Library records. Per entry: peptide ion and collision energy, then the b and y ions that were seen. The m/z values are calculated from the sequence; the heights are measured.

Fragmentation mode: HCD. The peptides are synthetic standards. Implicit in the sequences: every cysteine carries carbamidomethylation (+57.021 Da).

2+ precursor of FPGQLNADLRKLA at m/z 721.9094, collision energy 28
245.128 120 b2
430.208 300 b4
487.335 67 y4
543.293 203 b5
571.338 80 y10(2+)
599.849 253 y11(2+)
620.844 204 b11(2+)
648.375 999 y12(2+)
677.385 494 b12(2+)
715.446 114 y6
786.483 140 y7
843.400 188 b8
900.526 411 y8
1013.610 297 y9
1198.690 255 y11

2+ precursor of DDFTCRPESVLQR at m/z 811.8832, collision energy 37
175.119 984 y1
231.061 164 b2
303.178 101 y2
378.130 98 b3
416.262 69 y3
479.177 84 b4
572.798 77 y9(2+)
602.362 225 y5
696.856 999 y11(2+)
754.370 432 y12(2+)
795.309 129 b6
828.457 928 y7
1021.404 78 b8
1108.436 91 b9
1207.505 53 b10

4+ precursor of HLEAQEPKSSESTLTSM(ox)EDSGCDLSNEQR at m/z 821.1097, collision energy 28
175.119 423 y1
226.119 164 b4(2+)
251.150 357 b2
303.178 419 y2
380.193 128 b3
432.220 114 y3
546.263 397 y4
579.289 234 b5
633.295 962 y5
662.312 174 b12(2+)
708.331 999 b6
712.836 232 b13(2+)
735.327 147 b20(3+)
746.379 497 y6
754.334 118 b21(3+)
769.378 263 b14(2+)
805.384 166 b7
819.902 182 b15(2+)
861.406 675 y7
1021.437 298 y8
1078.458 453 y9
1165.490 441 y10
1268.526 168 b23(2+)
1280.517 273 y11

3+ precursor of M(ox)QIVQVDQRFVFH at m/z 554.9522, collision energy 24
156.077 229 y1
276.101 350 b2
303.145 93 y2
389.185 283 b3
417.224 658 y6(2+)
474.738 74 y7(2+)
488.254 75 b4
524.272 152 y8(2+)
549.282 261 y4
588.301 340 y9(2+)
637.836 999 y10(2+)
694.378 891 y11(2+)
754.390 65 b12(2+)
758.407 154 y12(2+)
830.408 72 b7

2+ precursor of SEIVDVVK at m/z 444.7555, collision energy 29
147.113 110 y1
217.082 752 b2
246.181 192 y2
280.176 15 y5(2+)
330.166 71 b3
336.718 36 y6(2+)
345.250 125 y3
429.234 4 b4
460.277 298 y4
544.261 10 b5
559.345 608 y5
672.429 999 y6
801.472 48 y7